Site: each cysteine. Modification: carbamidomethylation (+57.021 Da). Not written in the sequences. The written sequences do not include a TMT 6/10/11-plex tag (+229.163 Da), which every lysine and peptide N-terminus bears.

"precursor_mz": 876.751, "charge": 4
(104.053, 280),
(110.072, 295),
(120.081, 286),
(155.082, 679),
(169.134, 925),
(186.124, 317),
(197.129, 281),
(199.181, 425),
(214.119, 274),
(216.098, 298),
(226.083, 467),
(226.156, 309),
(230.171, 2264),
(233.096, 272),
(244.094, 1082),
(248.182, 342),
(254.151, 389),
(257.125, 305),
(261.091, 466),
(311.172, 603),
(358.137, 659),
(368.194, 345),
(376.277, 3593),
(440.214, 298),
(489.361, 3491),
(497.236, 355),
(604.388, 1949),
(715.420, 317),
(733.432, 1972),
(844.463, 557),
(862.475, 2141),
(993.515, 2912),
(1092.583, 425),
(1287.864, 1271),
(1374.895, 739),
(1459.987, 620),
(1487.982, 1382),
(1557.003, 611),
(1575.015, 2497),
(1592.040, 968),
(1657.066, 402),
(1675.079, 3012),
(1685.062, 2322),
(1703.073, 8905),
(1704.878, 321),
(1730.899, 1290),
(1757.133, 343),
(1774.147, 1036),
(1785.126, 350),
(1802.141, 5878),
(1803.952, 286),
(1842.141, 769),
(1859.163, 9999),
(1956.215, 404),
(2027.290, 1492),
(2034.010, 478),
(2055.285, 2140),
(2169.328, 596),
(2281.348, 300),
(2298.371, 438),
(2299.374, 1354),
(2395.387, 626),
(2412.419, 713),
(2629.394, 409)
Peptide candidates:
1. KTKLESLSQVGPVNENVMEEDLK (99%)
Modified residues: only the fixed ones; Molecular formula: C142[13C]16H267N33[15N]4O48S; Monoisotopic mass: 3502.9728 Da; Share of listed intensity explained: 90%; Backbone bonds with an ion: 18 of 22; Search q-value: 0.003; Order not fixed by the main ion series: K1-E5
Matched peaks: 376.277 [y1 +K] | 489.361 [y2 +L] | 604.388 [y3 +D] | 733.432 [y4 +E] | 862.475 [y5 +E] | 993.515 [y6 +M] | 1092.583 [y7 +V] | 1287.864 [b5] | 1374.895 [b6 +S] | 1487.982 [b7 +L] | 1575.015 [b8 +S] | 1703.073 [b9 +Q] | 1802.141 [b10 +V] | 1859.163 [b11 +G] | 1956.215 [b12 +P] | 2055.285 [b13 +V] | 2169.328 [b14 +N] | 2298.371 [b15 +E] | 2412.419 [b16 +N] | 715.420 [y4-H2O] | 844.463 [y5-H2O] | 1557.003 [b8-H2O] | 1685.062 [b9-H2O] | 1785.126 [b10-NH3] | 1842.141 [b11-NH3] | 2281.348 [b15-NH3] | 2395.387 [b16-NH3] | 1459.987 [a7] | 1675.079 [a9] | 1774.147 [a10] | 2027.290 [a13] | 155.082 [GP internal] | 169.134 [PV-CO internal] | 186.124 [VN-CO internal] | 197.129 [PV internal] | 214.119 [VN internal] | 216.098 [SQ internal] | 226.083 [NE-H2O internal] | 233.096 [ME-CO internal] | 244.094 [NE internal] | 254.151 [VGP internal] | 261.091 [ME internal] | 311.172 [PVN internal] | 358.137 [NEN internal] | 368.194 [GPVN internal] | 440.214 [PVNE internal] | 104.053 [Imm-M] | 230.171 [intact tag]

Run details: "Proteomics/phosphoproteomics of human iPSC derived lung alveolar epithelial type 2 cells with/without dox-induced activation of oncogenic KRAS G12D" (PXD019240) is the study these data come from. Material from Homo sapiens was analysed. Conditions of this sample: strain: iPSC line with NKX2-1 GFP and SFTPC tdTomato reporters; material: iPSC-derived alveolar epithelial type 2 cells; genotype: doxycycline-inducible KRAS G12D in AAVS1; extract: whole proteome; tmt mix: doxycycline vs vehicle. The peptides come from proteins digested with trypsin. Analysis was carried out on Q Exactive HF-X. Fragments with a clear isotope pattern were recalculated as singly charged ions.